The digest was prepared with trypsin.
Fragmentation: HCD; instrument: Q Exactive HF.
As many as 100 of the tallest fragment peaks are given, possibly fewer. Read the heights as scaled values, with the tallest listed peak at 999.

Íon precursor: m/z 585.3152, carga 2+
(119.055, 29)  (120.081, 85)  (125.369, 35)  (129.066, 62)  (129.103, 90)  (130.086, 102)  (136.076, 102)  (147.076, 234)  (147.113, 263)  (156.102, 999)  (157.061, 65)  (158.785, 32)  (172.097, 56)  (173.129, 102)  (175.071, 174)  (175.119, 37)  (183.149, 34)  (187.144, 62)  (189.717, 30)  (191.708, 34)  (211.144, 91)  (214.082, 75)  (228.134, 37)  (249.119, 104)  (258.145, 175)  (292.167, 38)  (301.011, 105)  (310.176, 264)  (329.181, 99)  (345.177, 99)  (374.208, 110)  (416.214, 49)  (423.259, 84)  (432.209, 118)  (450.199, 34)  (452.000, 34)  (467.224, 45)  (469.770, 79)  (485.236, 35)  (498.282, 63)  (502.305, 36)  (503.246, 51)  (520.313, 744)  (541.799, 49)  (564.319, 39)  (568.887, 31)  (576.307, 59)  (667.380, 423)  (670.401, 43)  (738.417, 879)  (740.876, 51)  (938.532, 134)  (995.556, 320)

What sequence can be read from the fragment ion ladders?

The precursor sits at m/z 585.3152 with charge 2+, so the neutral mass is 1168.616 Da.

With water plus a proton (19.018) as the starting point, the y ladder from the C-terminus reads:
y1 147.113: +128.095 = K
y2 310.176: +163.063 = Y
y3 423.259: +113.083 = L/I
y4 520.313: +97.054 = P
y5 667.380: +147.067 = F
y6 738.417: +71.037 = A
y? 938.532: +200.115 = a gap that could be L/I + S, or T + V
y? 995.556: +57.024 = G
Going from the last y ion to the whole peptide (MH+): 174.07 = a mass that would fit S + S

b ladder as read from the N-terminus, with a proton (1.007) as the base:
b2 175.071: +174.064 = a gap that could be A + C, or S + S
b4 432.209: +257.138 = a gap that could be E + K, or R + T
b5 503.246: +71.037 = A

These steps get as far as {174.064}G{200.115}AFPLYK, leaving the gaps open. Any L could be I.

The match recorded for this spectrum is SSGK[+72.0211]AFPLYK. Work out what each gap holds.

SS accounts for the 174.064 gap (calc. 174.064).
K[+72.0211] accounts for the 200.115 gap (calc. 200.116).
The peptide's calculated mass is 1168.613 Da.

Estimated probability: 90%
Fragment annotation: 120.081 = F immonium, 129.103 = y1-H2O, 130.086 = y1-NH3, 136.076 = Y immonium, 147.076 = a2, 147.113 = y1, 157.061 = b2-H2O, 175.071 = b2, 183.149 = int. PL-CO, 211.144 = int. PL, 214.082 = b3-H2O, 258.145 = int. GK[+72.0211], 292.167 = y2-H2O, 310.176 = y2, 329.181 = int. GK[+72.0211]A, 345.177 = int. SGK[+72.0211], 374.208 = int. PLY, 416.214 = int. SGK[+72.0211]A, 423.259 = y3, 432.209 = b4, 469.770 = y7++, 485.236 = b5-H2O, 498.282 = y8++, 502.305 = y4-H2O, 503.246 = b5, 520.313 = y4, 541.799 = y9++, 576.307 = precursor-H2O++, 667.380 = y5, 738.417 = y6, 938.532 = y7, 995.556 = y8